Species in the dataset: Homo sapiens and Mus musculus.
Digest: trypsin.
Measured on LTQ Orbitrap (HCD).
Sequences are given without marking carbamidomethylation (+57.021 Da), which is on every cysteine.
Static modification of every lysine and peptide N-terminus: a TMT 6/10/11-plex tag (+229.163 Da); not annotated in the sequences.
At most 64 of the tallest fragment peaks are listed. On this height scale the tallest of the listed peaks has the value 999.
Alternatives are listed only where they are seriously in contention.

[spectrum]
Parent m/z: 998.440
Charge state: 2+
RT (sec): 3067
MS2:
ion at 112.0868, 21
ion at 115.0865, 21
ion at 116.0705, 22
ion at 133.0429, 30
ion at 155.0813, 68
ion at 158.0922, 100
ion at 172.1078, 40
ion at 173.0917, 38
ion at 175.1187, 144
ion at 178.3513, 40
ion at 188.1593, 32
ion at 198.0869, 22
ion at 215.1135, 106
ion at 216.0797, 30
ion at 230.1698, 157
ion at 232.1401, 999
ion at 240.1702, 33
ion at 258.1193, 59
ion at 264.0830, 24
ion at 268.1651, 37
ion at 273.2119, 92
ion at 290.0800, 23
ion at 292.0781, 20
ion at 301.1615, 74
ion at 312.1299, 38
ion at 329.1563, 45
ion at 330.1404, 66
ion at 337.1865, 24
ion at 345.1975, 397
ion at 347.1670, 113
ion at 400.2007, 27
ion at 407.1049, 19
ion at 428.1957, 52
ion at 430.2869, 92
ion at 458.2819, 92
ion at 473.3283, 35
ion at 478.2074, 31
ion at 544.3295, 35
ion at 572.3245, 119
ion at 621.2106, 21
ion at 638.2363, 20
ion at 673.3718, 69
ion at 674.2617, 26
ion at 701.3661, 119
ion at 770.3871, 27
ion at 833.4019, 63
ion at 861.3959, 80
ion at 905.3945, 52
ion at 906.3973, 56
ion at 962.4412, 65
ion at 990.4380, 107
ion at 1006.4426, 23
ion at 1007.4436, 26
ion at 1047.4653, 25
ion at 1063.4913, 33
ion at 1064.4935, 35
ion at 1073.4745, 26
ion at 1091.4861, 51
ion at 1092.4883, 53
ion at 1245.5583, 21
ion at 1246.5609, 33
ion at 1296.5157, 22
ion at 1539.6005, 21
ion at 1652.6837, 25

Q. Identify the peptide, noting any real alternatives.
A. DINECETPGICMN[+0.9840]GR (99%)

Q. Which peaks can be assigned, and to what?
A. [(175.1187, "y1"), (232.1401, "y2"), (347.1670, "y3"), (478.2074, "y4"), (638.2363, "y5"), (905.3945, "y8"), (1006.4426, "y9"), (345.1975, "b1"), (458.2819, "b2"), (572.3245, "b3"), (701.3661, "b4"), (861.3959, "b5"), (990.4380, "b6"), (1091.4861, "b7"), (1245.5583, "b9"), (158.0922, "y1-NH3"), (215.1135, "y2-NH3"), (329.1563, "y3-H2O"), (330.1404, "y3-NH3"), (621.2106, "y5-NH3"), (1073.4745, "b7-H2O"), (430.2869, "a2"), (544.3295, "a3"), (673.3718, "a4"), (833.4019, "a5"), (962.4412, "a6"), (1063.4913, "a7"), (155.0813, "int PG"), (264.0830, "int CM-CO"), (268.1651, "int PGI"), (290.0800, "int EC"), (292.0781, "int CM"), (407.1049, "int CMN[+0.9840]"), (428.1957, "int PGIC"), (674.2617, "int PGICMN[+0.9840]"), (112.0868, "imm(R-NH3)"), (133.0429, "imm(C(cam))"), (230.1698, "cleaved tag"), (906.3973, "y8 13C"), (1007.4436, "y9 13C"), (1064.4935, "a7 13C"), (1092.4883, "b7 13C")]

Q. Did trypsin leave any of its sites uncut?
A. None present.

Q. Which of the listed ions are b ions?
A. b1, b2, b3, b4, b5, b6, b7 and b9.